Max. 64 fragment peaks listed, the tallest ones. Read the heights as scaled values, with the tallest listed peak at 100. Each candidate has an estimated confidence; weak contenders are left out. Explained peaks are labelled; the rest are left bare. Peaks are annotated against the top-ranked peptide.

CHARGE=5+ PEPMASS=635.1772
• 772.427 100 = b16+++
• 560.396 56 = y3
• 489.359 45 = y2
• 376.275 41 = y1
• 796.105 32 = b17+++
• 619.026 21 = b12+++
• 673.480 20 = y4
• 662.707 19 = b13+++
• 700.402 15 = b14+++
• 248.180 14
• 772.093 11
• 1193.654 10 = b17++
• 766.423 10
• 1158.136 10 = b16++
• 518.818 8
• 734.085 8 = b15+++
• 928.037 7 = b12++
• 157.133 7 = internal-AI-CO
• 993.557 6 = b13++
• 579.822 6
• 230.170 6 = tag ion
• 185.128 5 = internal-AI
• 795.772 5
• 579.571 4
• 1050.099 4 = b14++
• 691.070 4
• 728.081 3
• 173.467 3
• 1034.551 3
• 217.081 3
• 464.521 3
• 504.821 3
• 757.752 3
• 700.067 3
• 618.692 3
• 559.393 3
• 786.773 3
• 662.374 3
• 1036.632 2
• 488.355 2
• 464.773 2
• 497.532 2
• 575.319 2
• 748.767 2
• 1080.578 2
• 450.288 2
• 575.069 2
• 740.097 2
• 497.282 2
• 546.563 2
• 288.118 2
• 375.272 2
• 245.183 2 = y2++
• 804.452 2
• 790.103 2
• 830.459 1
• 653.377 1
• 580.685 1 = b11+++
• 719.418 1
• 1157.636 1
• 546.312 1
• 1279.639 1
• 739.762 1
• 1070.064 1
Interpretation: TK(+229.16)K(+229.16)TPNHPTYLDMITDAIIALK(+229.16)
Estimated confidence: 0.90
Mods: a TMT 6/10/11-plex tag on K2, a TMT 6/10/11-plex tag on K3 and a TMT 6/10/11-plex tag on K22
Theoretical neutral mass: 3170.8346 Da
Explained intensity: 75%
Backbone bonds with an ion: 11 of 21
Protein's organism: Chaetomium thermophilum
Observed mass: 3170.850 Da
Order not fixed by the main ion series: T1-L11

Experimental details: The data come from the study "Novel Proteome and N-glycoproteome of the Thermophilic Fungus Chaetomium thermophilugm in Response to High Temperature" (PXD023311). Origin (species): Thermochaetoides thermophila. Sample conditions: strain: CGMCC 3.17990; material: mycelium; medium: CCM medium; time: 3 days growth; temperature: 30, 50 and 55 °C mixed in one TMT set; fraction: 14. The digestion used trypsin. The fragmentation method was HCD, and the measurements were made on Q Exactive Plus.